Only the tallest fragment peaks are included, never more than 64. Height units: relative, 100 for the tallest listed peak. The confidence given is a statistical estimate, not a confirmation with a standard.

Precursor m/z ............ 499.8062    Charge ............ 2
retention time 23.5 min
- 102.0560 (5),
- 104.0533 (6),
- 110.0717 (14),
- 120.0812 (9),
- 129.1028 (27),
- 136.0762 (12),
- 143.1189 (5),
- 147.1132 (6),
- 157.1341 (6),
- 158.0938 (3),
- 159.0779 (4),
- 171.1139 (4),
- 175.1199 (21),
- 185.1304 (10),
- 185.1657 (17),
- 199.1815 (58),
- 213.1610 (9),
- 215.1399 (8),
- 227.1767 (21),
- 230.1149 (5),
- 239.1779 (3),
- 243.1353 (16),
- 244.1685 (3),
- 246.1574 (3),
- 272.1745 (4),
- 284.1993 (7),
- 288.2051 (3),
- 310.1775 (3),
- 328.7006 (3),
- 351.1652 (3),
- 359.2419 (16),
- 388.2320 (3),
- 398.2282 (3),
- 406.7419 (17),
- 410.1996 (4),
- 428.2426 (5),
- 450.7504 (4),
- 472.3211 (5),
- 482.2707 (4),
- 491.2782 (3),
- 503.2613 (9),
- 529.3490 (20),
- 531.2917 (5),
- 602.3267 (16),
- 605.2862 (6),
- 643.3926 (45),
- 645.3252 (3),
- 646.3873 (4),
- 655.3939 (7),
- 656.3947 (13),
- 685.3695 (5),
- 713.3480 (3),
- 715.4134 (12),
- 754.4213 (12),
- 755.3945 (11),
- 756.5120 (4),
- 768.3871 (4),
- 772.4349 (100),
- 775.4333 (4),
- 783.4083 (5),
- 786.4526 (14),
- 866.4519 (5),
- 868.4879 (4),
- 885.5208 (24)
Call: LLENGIAIR
Confidence: 99%
Alternatives: none
PTMs: none | Elemental formula: C44H79N13O13 | Mass error: +5.8 ppm | Taxon: Nitratidesulfovibrio vulgaris
Peak annotations:
- 102.0560 (5) (E immonium),
- 104.0533 (6) (unassigned),
- 110.0717 (14) (unassigned),
- 120.0812 (9) (unassigned),
- 129.1028 (27) (unassigned),
- 136.0762 (12) (unassigned),
- 143.1189 (5) (int(GI-28)),
- 147.1132 (6) (unassigned),
- 157.1341 (6) (int(IA-28)),
- 158.0938 (3) (y1-17),
- 159.0779 (4) (unassigned),
- 171.1139 (4) (int(GI)),
- 175.1199 (21) (y1),
- 185.1304 (10) (int(IA)),
- 185.1657 (17) (unassigned),
- 199.1815 (58) (a2),
- 213.1610 (9) (unassigned),
- 215.1399 (8) (int(LE-28)),
- 227.1767 (21) (b2),
- 230.1149 (5) (unassigned),
- 239.1779 (3) (unassigned),
- 243.1353 (16) (int(LE)),
- 244.1685 (3) (unassigned),
- 246.1574 (3) (unassigned),
- 272.1745 (4) (unassigned),
- 284.1993 (7) (unassigned),
- 288.2051 (3) (y2),
- 310.1775 (3) (unassigned),
- 328.7006 (3) (unassigned),
- 351.1652 (3) (unassigned),
- 359.2419 (16) (y3),
- 388.2320 (3) (unassigned),
- 398.2282 (3) (unassigned),
- 406.7419 (17) (unassigned),
- 410.1996 (4) (unassigned),
- 428.2426 (5) (unassigned),
- 450.7504 (4) (unassigned),
- 472.3211 (5) (unassigned),
- 482.2707 (4) (unassigned),
- 491.2782 (3) (unassigned),
- 503.2613 (9) (unassigned),
- 529.3490 (20) (y5),
- 531.2917 (5) (unassigned),
- 602.3267 (16) (unassigned),
- 605.2862 (6) (unassigned),
- 643.3926 (45) (y6),
- 645.3252 (3) (unassigned),
- 646.3873 (4) (unassigned),
- 655.3939 (7) (unassigned),
- 656.3947 (13) (unassigned),
- 685.3695 (5) (unassigned),
- 713.3480 (3) (unassigned),
- 715.4134 (12) (unassigned),
- 754.4213 (12) (y7-18),
- 755.3945 (11) (unassigned),
- 756.5120 (4) (unassigned),
- 768.3871 (4) (unassigned),
- 772.4349 (100) (y7),
- 775.4333 (4) (unassigned),
- 783.4083 (5) (unassigned),
- 786.4526 (14) (unassigned),
- 866.4519 (5) (unassigned),
- 868.4879 (4) (y8-17),
- 885.5208 (24) (y8)
Probable second peptide in the scan: VLALAAGVER, 2+, precursor 499.81. Ions: b2 213.1610, b3 284.1993, y5 531.2917, y6 602.3267, y7 715.4134, y8 786.4526

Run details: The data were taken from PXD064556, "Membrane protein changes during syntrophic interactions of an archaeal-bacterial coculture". Organisms in this study: Nitratidesulfovibrio vulgaris str. Hildenborough and Methanococcus maripaludis S2. Experimental condition: material: whole cells; medium: CCMA medium, anaerobic, 37 °C; time: stationary phase. Enzyme: trypsin. The peptide ions were fragmented by HCD; the mass spectrometer was Orbitrap Exploris 480.